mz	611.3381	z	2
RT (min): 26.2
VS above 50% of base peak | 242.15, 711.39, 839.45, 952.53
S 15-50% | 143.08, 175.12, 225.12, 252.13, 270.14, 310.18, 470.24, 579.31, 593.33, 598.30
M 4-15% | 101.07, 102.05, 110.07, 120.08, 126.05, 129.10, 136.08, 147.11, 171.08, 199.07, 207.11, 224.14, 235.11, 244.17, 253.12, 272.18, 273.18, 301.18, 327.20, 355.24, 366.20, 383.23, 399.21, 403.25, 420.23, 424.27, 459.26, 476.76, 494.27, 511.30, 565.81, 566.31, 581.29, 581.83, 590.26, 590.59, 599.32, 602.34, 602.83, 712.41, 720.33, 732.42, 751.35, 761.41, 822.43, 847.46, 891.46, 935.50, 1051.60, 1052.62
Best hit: [Acetyl]-QVLQLQASHR
P(correct): 99%
Modified residues: acetylation on the N-terminus; Elemental formula: C52H88N18O16; Calculated mass: 1220.6626 Da; Precursor error: -0.8 ppm; Matched intensity: 60%; From protein: Ribosome-binding protein 1 (RRBP1, Q9P2E9); Residues: 865-874; Species: Homo sapiens; Order not fixed by the main ion series: S8-H9
Explained peaks: 101.07 Q immonium; 110.07 H immonium; 143.08 a1; 171.08 b1; 175.12 y1; 242.15 a2; 252.13 b2-18; 253.12 b2-17; 270.14 b2; 355.24 a3; 366.20 b3-17; 383.23 b3; 399.21 y3; 420.23 y7^2; 470.24 y4; 476.76 y8^2; 598.30 y5; 602.83 precursor-17^2; 711.39 y6; 822.43 y7-17; 839.45 y7; 935.50 y8-17; 952.53 y8; 1051.60 y9

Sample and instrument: The sample derives from Homo sapiens. Digestion protease: trypsin. Spectra were acquired by HCD fragmentation.